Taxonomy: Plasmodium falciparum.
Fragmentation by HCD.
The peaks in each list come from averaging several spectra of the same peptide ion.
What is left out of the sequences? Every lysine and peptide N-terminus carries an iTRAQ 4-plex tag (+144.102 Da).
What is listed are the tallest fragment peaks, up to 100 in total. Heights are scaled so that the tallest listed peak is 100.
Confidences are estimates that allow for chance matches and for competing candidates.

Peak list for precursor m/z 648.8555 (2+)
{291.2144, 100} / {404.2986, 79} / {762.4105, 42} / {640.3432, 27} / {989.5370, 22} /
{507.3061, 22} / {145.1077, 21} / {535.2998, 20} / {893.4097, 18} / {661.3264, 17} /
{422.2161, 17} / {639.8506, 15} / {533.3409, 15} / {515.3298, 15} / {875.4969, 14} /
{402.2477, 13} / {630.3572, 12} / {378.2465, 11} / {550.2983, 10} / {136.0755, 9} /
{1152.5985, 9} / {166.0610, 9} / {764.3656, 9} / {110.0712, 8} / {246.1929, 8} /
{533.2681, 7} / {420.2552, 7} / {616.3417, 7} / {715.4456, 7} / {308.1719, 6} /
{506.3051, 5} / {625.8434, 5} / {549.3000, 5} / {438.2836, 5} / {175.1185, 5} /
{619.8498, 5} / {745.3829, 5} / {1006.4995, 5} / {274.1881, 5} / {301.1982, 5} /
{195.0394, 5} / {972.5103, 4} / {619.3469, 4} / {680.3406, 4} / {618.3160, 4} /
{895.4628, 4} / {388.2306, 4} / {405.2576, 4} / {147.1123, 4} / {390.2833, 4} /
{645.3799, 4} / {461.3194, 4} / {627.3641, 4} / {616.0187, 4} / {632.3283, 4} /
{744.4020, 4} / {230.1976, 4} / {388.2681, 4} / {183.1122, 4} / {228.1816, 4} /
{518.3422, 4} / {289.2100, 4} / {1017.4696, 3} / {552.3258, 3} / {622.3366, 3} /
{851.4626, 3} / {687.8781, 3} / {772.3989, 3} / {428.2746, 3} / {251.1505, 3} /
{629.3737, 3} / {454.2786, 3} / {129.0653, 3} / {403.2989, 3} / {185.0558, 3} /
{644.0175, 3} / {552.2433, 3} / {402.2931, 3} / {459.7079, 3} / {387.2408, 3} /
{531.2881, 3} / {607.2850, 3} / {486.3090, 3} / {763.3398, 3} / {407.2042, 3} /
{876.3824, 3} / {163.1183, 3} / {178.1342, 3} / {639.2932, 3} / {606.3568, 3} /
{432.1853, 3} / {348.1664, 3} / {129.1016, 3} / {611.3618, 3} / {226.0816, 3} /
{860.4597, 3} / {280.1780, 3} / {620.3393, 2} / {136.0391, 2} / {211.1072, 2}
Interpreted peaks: Y immonium (136.0755); tag ion (145.1077); y1-NH3 (274.1881); a1 (280.1780); y1 (291.2144); b1 (308.1719); y2 (404.2986); b2 (422.2161); a3 (507.3061); y3-H2O (515.3298); y3 (533.3409); b3 (535.2998); y4-H2O (629.3737); y4-NH3 (630.3572); precursor-H2O++ (639.8506); precursor-NH3++ (640.3432); y5-H2O (744.4020); y5-NH3 (745.3829); y5 (762.4105); b5 (764.3656); y6 (875.4969); b6-NH3 (876.3824); b6 (893.4097); y7-NH3 (972.5103); y7 (989.5370); b7 (1006.4995)
Hits:
1. YNIDNELK, almost certain
Elemental formula: C52[13C]6H93N13[15N]2O18 | Calculated mass: 1295.6965 Da | Intensity explained: 60% | Bond coverage: 6 of 7 | Residues the ladder does not order: D4-N5